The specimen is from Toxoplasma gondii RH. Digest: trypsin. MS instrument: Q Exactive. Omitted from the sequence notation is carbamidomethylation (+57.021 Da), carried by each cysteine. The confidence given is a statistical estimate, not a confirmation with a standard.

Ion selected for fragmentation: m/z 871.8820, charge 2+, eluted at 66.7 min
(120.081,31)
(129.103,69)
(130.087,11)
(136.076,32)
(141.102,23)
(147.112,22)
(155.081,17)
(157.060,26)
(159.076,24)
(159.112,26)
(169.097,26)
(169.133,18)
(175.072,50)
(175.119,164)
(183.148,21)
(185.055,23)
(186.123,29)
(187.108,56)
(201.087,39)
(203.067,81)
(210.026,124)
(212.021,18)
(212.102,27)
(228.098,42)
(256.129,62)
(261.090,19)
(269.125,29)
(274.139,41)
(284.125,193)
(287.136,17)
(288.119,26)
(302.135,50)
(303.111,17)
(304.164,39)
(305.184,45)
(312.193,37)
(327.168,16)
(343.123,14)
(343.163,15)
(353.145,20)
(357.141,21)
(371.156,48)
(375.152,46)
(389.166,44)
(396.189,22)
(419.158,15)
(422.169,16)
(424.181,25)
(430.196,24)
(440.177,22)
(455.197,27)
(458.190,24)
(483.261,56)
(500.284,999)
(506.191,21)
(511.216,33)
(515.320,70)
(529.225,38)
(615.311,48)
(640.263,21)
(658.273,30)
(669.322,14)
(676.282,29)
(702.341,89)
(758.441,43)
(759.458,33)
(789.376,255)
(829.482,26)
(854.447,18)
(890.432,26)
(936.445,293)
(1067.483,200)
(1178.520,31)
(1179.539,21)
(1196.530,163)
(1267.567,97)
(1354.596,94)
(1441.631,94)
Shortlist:
1) DSVSSAEMFSSDPVER	confident
Formula: C71H111N19O30S | Calculated mass: 1741.7465 Da | Mass error: +1.7 ppm | Intensity explained: 75% | Cleavages seen: 13 of 15 | Neutral mass: 1741.749 Da | Order not fixed by the main ion series: D1-S2, P13-V14
Marked peaks: y1 at 175.119, y2 at 304.164, y4 at 500.284, y5 at 615.311, y6 at 702.341, y7 at 789.376, y8 at 936.445, y9 at 1067.483, y10 at 1196.530, y11 at 1267.567, y12 at 1354.596, y13 at 1441.631, b2 at 203.067, b3 at 302.135, b4 at 389.166, b7 at 676.282, y2-NH3 at 287.136, y4-NH3 at 483.261, y10-H2O at 1178.520, b2-H2O at 185.055, b3-H2O at 284.125, b4-H2O at 371.156, b5-H2O at 458.190, b6-H2O at 529.225, b7-H2O at 658.273, a2 at 175.072, a3 at 274.139, internal-SA at 159.076, internal-SV-CO at 159.112, internal-SV-H2O at 169.097, internal-SV at 187.108, internal-AE at 201.087, internal-EM at 261.090, internal-SAE at 288.119, internal-SSAE at 375.152, internal-SAEM at 419.158, imm F at 120.081